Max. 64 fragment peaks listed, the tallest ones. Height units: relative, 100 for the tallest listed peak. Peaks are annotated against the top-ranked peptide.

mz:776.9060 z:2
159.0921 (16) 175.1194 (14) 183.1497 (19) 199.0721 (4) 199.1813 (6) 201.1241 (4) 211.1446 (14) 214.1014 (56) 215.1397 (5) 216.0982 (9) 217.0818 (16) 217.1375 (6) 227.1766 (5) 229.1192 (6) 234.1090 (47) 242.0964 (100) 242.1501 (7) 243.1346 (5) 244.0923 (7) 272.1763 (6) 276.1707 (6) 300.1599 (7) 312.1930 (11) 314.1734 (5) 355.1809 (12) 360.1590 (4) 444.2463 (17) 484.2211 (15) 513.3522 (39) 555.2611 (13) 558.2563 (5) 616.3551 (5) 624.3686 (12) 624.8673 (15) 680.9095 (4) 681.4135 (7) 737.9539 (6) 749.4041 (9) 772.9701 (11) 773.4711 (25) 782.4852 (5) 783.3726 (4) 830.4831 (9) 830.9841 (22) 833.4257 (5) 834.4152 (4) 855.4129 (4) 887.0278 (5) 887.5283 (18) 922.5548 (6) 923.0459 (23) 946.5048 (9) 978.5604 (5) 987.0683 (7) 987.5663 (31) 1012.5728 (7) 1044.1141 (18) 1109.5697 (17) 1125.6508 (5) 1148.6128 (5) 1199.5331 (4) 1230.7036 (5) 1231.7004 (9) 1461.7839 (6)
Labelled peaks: y2 +TN at 234.1090, y4 +PI at 444.2463, b2 +FK at 276.1707, b6 at 833.4257, b7 +L at 946.5048, b8 +Y at 1109.5697, y2-18 at 216.0982, y2-17 at 217.0818, imm(W) at 159.0921
Peptide: FKIWEELYPITN (strong)
Modifications: none; Elemental formula: C76H109N15O20; Mass error: +0.1 ppm; Cleavages seen: 5 of 11; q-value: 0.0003; Residues the ladder does not order: F1-K2, I3-E6, P9-I10, T11-N12

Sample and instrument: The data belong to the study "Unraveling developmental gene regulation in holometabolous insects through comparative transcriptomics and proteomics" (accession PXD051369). The sample originates from Bombyx mori. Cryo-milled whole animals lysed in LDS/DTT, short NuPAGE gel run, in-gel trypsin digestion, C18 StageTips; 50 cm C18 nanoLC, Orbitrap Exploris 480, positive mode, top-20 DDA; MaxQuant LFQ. Conditions of this sample: material: whole animal; time: pupa, day 3 post-pupation; stage: pupa. Protease used: trypsin. The measurements used Orbitrap Exploris 480 as the mass spectrometer and HCD for fragmentation.